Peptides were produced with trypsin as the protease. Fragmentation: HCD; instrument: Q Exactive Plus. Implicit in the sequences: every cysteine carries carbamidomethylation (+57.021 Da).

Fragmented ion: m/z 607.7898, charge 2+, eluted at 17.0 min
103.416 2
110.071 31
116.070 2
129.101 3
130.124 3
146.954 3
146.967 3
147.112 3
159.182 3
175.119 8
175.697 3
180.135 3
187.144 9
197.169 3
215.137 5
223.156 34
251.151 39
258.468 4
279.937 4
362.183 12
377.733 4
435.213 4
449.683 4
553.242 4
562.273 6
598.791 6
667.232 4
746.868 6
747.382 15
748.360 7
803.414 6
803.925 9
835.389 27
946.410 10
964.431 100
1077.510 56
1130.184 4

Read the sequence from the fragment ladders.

With a charge of 2+, the precursor at m/z 607.7898 amounts to 1213.565 Da as a neutral molecule.

y-ion series, C-terminus onward, starting at 19.018 (water plus a proton):
y1 175.119: +156.101 = R
y(n) 562.273: +387.154 = residues not identified by this step
y(n) 748.360: +186.087 = W
y(n) 835.389: +87.029 = S
y(n) 964.431: +129.042 = E
y(n) 1077.510: +113.079 = L/I
The whole peptide (MH+) lies 137.06 above the last y ion, matching H

Combined: HLESW[387.154 Da]R. These steps give only the mass of each gap. Leu and Ile weigh the same, so both are written L.

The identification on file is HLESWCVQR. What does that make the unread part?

C[Carbamidomethyl]VQ weighs 387.158, for the gap of 387.154.
Calculated mass 1213.566 Da; observed 1213.565 Da.

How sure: 99%
Peak identities: 175.119 y1, 562.273 y4, 748.360 y5, 835.389 y6, 964.431 y7, 1077.510 y8, 251.151 b2, 946.410 y7-H2O, 362.183 b3-H2O, 223.156 a2, 598.791 p-H2O²⁺, 110.071 Imm-H